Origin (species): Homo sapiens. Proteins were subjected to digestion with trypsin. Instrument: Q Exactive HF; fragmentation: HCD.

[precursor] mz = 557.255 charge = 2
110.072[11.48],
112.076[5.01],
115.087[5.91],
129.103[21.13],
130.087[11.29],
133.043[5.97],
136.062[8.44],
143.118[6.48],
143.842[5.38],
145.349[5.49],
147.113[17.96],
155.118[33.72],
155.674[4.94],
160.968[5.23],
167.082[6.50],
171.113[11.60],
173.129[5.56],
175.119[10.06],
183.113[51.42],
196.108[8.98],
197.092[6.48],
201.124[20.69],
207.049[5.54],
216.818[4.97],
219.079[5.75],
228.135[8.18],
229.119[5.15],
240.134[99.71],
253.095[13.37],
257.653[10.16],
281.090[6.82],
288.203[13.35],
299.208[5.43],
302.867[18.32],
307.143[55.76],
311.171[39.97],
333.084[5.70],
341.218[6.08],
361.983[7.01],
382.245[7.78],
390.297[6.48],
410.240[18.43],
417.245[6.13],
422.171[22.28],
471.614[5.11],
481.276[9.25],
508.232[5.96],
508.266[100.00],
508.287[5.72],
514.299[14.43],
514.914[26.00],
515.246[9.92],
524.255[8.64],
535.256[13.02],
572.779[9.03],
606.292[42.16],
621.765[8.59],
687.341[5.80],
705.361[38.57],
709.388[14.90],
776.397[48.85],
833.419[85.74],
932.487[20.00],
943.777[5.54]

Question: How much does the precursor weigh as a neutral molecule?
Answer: Multiplying (m/z − 1.00728) by 2 gives a neutral mass of 1112.495 Da.

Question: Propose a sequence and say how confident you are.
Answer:
* T[Phospho]VGAVALDC[Carbamidomethyl]K (99%)

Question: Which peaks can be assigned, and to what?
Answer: 129.103 [y1-18]; 130.087 [y1-17]; 133.043 [imm(C(cam))]; 143.118 [int AV-28]; 147.113 [y1]; 171.113 [int AV]; 183.113 [b2-98]; 201.124 [int LD-28]; 228.135 [int VGA]; 229.119 [int LD]; 240.134 [b3-98]; 253.095 [a2]; 281.090 [b2]; 307.143 [y2]; 311.171 [b4-98]; 410.240 [b5-98]; 422.171 [y3]; 481.276 [b6-98]; 508.266 [parent-98^2+]; 535.256 [y4]; 606.292 [y5]; 705.361 [y6]; 709.388 [b8-98]; 776.397 [y7]; 833.419 [y8]; 932.487 [y9]